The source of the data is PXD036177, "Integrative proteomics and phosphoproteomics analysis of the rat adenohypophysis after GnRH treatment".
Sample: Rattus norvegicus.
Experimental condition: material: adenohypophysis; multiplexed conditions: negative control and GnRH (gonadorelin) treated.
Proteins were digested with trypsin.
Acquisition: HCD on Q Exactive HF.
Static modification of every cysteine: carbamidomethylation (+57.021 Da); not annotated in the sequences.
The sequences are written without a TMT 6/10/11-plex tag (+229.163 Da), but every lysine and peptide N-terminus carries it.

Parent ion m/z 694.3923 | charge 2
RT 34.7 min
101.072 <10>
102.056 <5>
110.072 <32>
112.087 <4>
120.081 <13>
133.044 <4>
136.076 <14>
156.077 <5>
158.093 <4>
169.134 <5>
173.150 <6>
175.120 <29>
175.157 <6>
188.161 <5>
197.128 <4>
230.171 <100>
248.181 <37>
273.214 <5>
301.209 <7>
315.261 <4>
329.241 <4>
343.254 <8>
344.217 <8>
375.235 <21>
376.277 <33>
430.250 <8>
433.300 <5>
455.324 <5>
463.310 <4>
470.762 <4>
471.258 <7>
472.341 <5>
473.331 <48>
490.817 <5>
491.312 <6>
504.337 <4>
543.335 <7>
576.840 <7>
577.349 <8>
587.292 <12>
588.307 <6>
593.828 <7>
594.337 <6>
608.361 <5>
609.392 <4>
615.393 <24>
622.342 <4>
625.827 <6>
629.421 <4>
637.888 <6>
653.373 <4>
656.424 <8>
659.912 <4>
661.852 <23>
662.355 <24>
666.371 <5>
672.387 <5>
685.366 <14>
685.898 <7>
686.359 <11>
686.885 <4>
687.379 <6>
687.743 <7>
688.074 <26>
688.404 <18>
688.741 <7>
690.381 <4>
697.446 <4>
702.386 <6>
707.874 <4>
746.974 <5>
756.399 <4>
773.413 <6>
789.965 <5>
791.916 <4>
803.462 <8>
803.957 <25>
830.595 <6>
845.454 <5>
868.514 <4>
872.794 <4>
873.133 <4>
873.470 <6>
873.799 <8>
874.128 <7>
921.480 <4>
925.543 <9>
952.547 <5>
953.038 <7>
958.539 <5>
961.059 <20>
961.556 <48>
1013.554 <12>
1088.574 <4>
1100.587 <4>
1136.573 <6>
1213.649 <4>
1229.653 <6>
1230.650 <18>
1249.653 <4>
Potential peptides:
* AELLQGGDSLR (0.90)
Mods: only the fixed ones | Theoretical neutral mass: 1386.7670 Da | Precursor error: +2.2 ppm | Cleavages seen: 7 of 10 | Protein match: Vesicle transport protein SEC20 (Bnip1, Q8VHI8) | Residues: 112-122 | Organism: Rattus norvegicus | Observed mass: 1386.770 Da
Fragment matches: y1+ +R (175.12), y3+ +SL (375.24), y8+ (845.45), y9+ +L (958.54), b1+ +A (301.21), b2+ +E (430.25), b3+ +L (543.34), b4+ +L (656.42), b8+ (1013.55), b9+ +S (1100.59), y1-NH3+ (158.09), y9-H2O++ (470.76), y9-NH3++ (471.26), a1+ (273.21), immonium Q (101.07), immonium E (102.06), immonium R-NH3 (112.09), intact tag (230.17)